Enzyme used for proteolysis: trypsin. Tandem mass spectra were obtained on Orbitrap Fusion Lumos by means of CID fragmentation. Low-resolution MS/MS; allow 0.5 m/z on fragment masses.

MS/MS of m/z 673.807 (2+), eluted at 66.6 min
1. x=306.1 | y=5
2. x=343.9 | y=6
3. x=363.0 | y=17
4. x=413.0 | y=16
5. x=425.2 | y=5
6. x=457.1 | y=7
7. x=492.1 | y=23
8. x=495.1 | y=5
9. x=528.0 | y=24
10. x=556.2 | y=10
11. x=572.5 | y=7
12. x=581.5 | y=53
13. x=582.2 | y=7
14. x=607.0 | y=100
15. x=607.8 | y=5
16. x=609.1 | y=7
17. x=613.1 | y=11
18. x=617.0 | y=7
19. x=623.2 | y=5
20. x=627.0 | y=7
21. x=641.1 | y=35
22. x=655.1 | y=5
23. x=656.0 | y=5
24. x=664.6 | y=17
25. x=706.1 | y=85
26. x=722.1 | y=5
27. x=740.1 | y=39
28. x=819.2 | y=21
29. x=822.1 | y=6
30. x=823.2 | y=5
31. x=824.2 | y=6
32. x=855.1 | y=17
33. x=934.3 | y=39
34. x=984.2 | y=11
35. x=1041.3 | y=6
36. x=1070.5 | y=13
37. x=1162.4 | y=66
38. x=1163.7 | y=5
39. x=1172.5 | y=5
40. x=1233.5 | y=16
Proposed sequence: IAC(nem)DLVDEGMR
ID confidence: confident, 99%
Not ruled out: nothing close
Molecular formula: C55H91N15O20S2; Monoisotopic mass: 1345.6006 Da; Intensity explained: 86%; Residues whose order the peaks leave open: none
Fragment annotation:
607.0 → y5
706.1 → y6
1162.4 → y9
581.5 → y9++
934.3 → y8
740.1 → b6
641.1 → b5
528.0 → b4
492.1 → y4
819.2 → y7
363.0 → y3
855.1 → b7
664.6 → parent-H2O++
1233.5 → y10
413.0 → b3
613.1 → a5
984.2 → b8
572.5 → y9-H2O++
1041.3 → b9
607.8 → y5 M+1
623.2 → b5-H2O
306.1 → y2
1172.5 → b10
722.1 → b6-H2O